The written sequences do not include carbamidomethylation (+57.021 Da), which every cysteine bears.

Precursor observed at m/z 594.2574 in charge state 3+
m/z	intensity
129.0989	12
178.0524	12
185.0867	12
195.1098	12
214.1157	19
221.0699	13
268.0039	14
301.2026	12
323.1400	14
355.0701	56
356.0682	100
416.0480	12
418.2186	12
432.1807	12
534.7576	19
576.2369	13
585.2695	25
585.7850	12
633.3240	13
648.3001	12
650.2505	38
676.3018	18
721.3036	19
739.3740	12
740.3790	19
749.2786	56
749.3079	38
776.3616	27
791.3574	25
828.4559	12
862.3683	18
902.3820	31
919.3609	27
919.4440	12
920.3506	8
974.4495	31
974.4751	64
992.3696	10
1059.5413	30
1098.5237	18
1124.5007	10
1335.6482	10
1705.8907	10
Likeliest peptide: M[Oxidation]DHSYVIQDNTCPGK
Assignment confidence: probable
Other candidates: none in contention
PTMs: oxidation on M1 | Calculated mass: 1779.7556 Da | Precursor error: -2.9 ppm | Share of listed intensity explained: 20% | Precursor neutral mass: 1779.750 Da | Stretches of unproven order: M1-V6, N10-K15
Interpreted peaks:
y(1)-H2O: 129.10
y(6): 676.30
b(6): 749.28
y(7): 791.36
b(7): 862.37
y(8)-NH3: 902.38
y(8): 919.36
y(8) isotope: 920.35

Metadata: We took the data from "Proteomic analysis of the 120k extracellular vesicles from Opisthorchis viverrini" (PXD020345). The biological source of the sample is Opisthorchis viverrini. Conditions of this sample: material: 120k extracellular vesicles from adult worm excretory/secretory products; medium: RPMI 1640 with 1% glucose; extract: intravesicular cargo proteins (sonication release); fraction: gel slice 1. For digestion, trypsin was used. The data come from TripleTOF 6600.